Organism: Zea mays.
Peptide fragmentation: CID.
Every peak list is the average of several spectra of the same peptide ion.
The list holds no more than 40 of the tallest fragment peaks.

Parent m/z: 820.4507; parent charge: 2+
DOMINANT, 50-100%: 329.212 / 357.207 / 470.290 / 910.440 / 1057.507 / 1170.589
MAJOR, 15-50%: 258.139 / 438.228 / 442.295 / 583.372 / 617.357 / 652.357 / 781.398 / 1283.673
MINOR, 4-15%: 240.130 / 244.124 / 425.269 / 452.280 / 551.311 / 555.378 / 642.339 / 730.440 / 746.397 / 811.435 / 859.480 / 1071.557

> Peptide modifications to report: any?
Modifications to report: none.

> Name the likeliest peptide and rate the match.
ISGVILFEETLYQK
Probability correct: 0.99

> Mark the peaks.
b3-H2O = 240.130, internal-SGV = 244.124, b3 = 258.139, a4 = 329.212, b4 = 357.207, y3 = 438.228, a5 = 442.295, b5-H2O = 452.280, b5 = 470.290, y4 = 551.311, a6 = 555.378, b6 = 583.372, y10 2+ = 642.339, y5 = 652.357, b7 = 730.440, y6 = 781.398, parent-H2O 2+ = 811.435, b8 = 859.480, y7 = 910.440, y8 = 1057.507, b10-H2O = 1071.557, y9 = 1170.589, y10 = 1283.673

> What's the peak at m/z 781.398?
The peak at m/z 781.398 comes from y6, that is, the last 6 residues (ETLYQK), charge 1+.

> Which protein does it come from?
Fructose-bisphosphate aldolase, cytoplasmic isozyme (P08440), residues 69 to 82.

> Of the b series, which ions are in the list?
b3, b4, b5, b6, b7 and b8.

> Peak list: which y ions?
y3, y4, y5, y6, y7, y8, y9 and y10.